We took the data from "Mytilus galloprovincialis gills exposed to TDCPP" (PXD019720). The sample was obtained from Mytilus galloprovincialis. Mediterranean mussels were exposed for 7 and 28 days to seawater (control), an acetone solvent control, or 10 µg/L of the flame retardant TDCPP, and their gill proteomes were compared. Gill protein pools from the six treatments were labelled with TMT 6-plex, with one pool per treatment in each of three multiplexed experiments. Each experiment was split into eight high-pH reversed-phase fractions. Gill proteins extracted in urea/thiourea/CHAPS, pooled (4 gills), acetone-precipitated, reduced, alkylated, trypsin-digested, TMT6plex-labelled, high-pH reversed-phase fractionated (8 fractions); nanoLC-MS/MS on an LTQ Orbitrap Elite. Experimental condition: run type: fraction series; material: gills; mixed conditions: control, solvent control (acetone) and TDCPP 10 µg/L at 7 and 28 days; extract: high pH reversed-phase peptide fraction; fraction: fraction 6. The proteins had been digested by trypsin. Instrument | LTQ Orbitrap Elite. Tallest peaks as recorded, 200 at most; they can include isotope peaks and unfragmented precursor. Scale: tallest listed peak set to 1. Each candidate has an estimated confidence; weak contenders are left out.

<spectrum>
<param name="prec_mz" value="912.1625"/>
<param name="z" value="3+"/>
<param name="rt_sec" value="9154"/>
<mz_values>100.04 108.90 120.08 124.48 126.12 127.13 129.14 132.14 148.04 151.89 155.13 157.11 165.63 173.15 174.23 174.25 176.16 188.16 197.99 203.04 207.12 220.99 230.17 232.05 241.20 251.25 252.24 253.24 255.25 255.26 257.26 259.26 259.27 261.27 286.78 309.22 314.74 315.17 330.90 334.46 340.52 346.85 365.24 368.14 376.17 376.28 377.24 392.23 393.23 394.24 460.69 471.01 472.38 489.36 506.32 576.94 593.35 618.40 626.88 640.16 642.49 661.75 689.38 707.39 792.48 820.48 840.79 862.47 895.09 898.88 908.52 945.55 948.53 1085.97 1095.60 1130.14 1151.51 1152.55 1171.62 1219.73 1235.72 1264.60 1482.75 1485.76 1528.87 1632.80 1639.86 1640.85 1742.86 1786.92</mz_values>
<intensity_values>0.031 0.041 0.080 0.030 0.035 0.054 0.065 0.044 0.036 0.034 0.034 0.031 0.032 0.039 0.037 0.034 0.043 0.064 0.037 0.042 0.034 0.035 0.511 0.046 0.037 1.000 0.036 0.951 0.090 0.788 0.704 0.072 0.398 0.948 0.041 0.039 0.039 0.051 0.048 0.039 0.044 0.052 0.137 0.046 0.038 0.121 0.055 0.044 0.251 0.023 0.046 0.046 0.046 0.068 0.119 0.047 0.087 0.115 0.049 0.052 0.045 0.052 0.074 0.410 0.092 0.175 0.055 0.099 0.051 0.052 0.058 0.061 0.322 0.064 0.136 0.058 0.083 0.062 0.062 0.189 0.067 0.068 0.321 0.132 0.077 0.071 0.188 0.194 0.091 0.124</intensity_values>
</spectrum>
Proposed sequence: (+229.16)-YLSNIQFPYC(+57.02)K(+229.16)EDEIK(+229.16)
Estimated confidence: 99%
Modifications: a TMT 6/10/11-plex tag on the N-terminus, carbamidomethylation on C10, a TMT 6/10/11-plex tag on K11 and a TMT 6/10/11-plex tag on K16 | Precursor mass error: +0.0 ppm | Intensity explained: 31% | Backbone bonds with an ion: 12 of 15
Assigned peaks: 120.08: F immonium; 126.12: reporter ion; 127.13: reporter ion; 129.14: reporter ion; 230.17: intact tag; 315.17: int LSN; 365.24: a1; 376.28: y1; 393.23: b1; 394.24: b1 isotope; 489.36: y2; 506.32: b2; 593.35: b3; 618.40: y3; 689.38: b4-H2O; 707.39: b4; 792.48: a5; 820.48: b5; 862.47: y5; 948.53: b6; 1095.60: b7; 1171.62: y15++; 1219.73: y6; 1639.86: y9; 1640.85: y9 isotope